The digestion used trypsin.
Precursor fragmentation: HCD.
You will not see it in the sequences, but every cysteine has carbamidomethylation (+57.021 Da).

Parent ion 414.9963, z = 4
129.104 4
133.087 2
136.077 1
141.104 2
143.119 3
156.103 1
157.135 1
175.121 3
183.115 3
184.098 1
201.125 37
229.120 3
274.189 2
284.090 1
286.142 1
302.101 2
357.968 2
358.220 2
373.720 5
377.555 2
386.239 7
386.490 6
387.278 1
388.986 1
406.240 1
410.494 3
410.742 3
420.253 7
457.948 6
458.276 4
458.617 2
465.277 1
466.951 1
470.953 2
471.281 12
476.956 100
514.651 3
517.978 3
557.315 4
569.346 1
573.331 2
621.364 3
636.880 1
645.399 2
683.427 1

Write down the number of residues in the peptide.
It contains 15 residues.

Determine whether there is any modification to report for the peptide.
Nope.

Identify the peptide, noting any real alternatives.
1) DLGLKVRELSSRGAR	0.95

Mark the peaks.
- y1, 175.121
- a2, 201.125
- b2, 229.120
- b3, 286.142
- y13++++, 357.968
- y13++++ M+1, 358.220
- y7++, 373.720
- y10+++, 377.555
- y14++++, 386.239
- y14++++ M+1, 386.490
- precursor-H2O++++, 410.494
- precursor-NH3++++, 410.742
- y11+++, 420.253
- y12+++, 457.948
- b13+++, 471.281
- y13+++, 476.956
- y14+++, 514.651
- y10-NH3++, 557.315
- y11-NH3++, 621.364